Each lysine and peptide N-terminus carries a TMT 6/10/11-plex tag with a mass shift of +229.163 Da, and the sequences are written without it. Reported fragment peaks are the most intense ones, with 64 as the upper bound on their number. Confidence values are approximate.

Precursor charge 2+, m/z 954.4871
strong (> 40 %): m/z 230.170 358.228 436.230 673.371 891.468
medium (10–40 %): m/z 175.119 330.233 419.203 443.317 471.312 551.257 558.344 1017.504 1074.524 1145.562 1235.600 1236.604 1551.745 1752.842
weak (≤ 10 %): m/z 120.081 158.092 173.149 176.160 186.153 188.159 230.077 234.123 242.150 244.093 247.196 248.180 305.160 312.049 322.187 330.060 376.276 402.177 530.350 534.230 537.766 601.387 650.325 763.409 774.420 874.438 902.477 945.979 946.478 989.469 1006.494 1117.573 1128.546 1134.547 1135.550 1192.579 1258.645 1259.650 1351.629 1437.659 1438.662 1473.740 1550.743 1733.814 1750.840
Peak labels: 175.119: y1 +R, 322.187: y2 +F, 436.230: y3 +N, 551.257: y4 +D, 650.325: y5 +V, 763.409: y6 +L, 891.468: y8 +GA, 1006.494: y9 +D, 1134.547: y10 +Q, 1235.600: y11 +T, 1437.659: y13 +SD, 1550.743: y14 +L, 358.228: b1 +Q, 471.312: b2 +L, 558.344: b3 +S, 673.371: b4 +D, 774.420: b5 +T, 902.477: b6 +Q, 1017.504: b7 +D, 1074.524: b8 +G, 1145.562: b9 +A, 1258.645: b10 +L, 158.092: y1-NH3, 305.160: y2-NH3, 419.203: y3-NH3, 534.230: y4-NH3, 874.438: y8-NH3, 989.469: y9-NH3, 1128.546: b9-NH3, 330.233: a1, 443.317: a2, 530.350: a3, 1117.573: a9, 945.979: precursor-NH3++, 230.077: int(DN), 242.150: int(GAL), 244.093: int(QD), 120.081: imm F, 230.170: intact tag, 946.478: precursor-NH3++ isotope, 1135.550: y10 isotope, 1236.604: y11 isotope, 1259.650: b10 isotope, 1438.662: y13 isotope
Top candidate: QLSDTQDGALVDNFR (99%)
Chemical formula: C78[13C]4H131N22[15N]O29
Calculated mass: 1906.9588 Da
Mass error: +0.5 ppm
Intensity explained: 87%
Bonds covered: 14 of 14
Precursor neutral mass: 1906.960 Da
Residues whose order the peaks leave open: none

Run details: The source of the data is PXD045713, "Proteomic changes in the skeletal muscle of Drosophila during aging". Species of origin: Drosophila melanogaster. Sample details: run type: fraction series; strain: w1118; material: thorax (skeletal muscle), male; mixed conditions: age 1 week and 8 weeks; fraction: 8. The digestion used trypsin. MS/MS on Orbitrap Fusion, fragmentation by HCD.